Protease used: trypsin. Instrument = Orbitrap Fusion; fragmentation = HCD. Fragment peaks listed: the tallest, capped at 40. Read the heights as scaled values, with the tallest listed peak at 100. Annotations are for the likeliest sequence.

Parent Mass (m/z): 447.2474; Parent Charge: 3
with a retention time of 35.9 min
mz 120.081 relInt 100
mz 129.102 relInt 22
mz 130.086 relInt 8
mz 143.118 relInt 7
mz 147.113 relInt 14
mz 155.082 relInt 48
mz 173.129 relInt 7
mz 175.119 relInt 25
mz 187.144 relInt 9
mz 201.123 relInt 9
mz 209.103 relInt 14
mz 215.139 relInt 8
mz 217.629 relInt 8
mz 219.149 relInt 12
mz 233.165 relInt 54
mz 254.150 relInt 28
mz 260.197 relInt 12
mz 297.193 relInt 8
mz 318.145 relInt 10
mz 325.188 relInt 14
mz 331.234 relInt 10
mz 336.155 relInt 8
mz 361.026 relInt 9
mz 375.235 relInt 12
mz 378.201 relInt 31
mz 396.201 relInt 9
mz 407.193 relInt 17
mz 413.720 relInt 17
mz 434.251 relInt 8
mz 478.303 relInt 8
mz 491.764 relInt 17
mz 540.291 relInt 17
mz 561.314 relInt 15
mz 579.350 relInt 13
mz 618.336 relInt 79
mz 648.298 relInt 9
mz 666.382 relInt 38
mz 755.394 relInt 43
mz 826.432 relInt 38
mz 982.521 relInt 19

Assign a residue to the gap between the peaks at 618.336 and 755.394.
gap=137.058; residue=histidine (H); residue mass=137.059

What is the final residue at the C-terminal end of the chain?
Arginine [R].

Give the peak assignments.
175.119 y1, 375.235 y3, 561.314 y4, 618.336 y5, 755.394 y6, 378.201 y6 2+, 826.432 y7, 413.720 y7 2+, 982.521 y9, 491.764 y9 2+, 540.291 y10 2+, 233.165 a2, 155.082 int(PG), 173.129 int(TV-CO), 201.123 int(TV), 209.103 int(AH), 254.150 int(PGV), 325.188 int(PGVA), 120.081 imm(F)

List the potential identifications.
1. IFPGVAHGWTVR	firm, 99%

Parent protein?
Dienelactone hydrolase domain-containing protein (BVRB_5g124140, A0A0J8B9V6, Beta vulgaris), residues 201 to 212.